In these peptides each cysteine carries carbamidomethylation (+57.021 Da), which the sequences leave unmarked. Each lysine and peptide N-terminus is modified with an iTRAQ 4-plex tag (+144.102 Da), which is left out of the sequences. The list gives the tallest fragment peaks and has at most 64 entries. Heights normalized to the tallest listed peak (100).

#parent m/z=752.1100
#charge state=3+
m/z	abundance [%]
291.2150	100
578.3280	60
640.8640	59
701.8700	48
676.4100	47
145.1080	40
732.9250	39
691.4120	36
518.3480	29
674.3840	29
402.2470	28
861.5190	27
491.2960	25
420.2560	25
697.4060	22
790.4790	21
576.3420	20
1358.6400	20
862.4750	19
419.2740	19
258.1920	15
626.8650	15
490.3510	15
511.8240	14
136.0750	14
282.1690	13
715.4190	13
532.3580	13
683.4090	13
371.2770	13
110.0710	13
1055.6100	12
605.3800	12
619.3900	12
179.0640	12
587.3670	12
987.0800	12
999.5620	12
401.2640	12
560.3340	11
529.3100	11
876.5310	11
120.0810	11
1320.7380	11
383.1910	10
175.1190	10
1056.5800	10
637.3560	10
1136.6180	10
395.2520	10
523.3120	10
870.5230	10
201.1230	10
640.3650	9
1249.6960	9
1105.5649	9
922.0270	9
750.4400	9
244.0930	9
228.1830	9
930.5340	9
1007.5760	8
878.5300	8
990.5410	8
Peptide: HLQNLKEEIAVLSAEK
Confidence in the match: near certain
Next best: nothing close
Monoisotopic mass: 2253.3058 Da; Intensity explained: 54%; Cleavages seen: 15 of 15; Precursor neutral mass: 2253.308 Da
Annotation: 110.0710 [imm. H]; 145.1080 [cleaved tag]; 201.1230 [int LS]; 282.1690 [b(1)]; 291.2150 [y(1)]; 395.2520 [b(2)]; 402.2470 [y(2)-H2O]; 420.2560 [y(2)]; 491.2960 [y(3)]; 511.8240 [b(6) 2+]; 523.3120 [b(3)]; 576.3420 [b(7) 2+]; 578.3280 [y(4)]; 637.3560 [b(4)]; 640.8640 [b(8) 2+]; 674.3840 [y(5)-NH3]; 691.4120 [y(5)]; 697.4060 [b(9) 2+]; 732.9250 [b(10) 2+]; 750.4400 [b(5)]; 790.4790 [y(6)]; 861.5190 [y(7)]; 922.0270 [y(14)-NH3 2+]; 930.5340 [y(14) 2+]; 987.0800 [y(15) 2+]

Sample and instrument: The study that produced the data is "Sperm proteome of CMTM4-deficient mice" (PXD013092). Sample species: Mus musculus. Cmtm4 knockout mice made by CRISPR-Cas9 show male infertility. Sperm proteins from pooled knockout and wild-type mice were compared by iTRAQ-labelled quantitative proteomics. The sample: material: sperm; itraq mix: Cmtm4 knockout and wild type. Proteolytic enzyme: trypsin. Mass spectrometer: Q Exactive.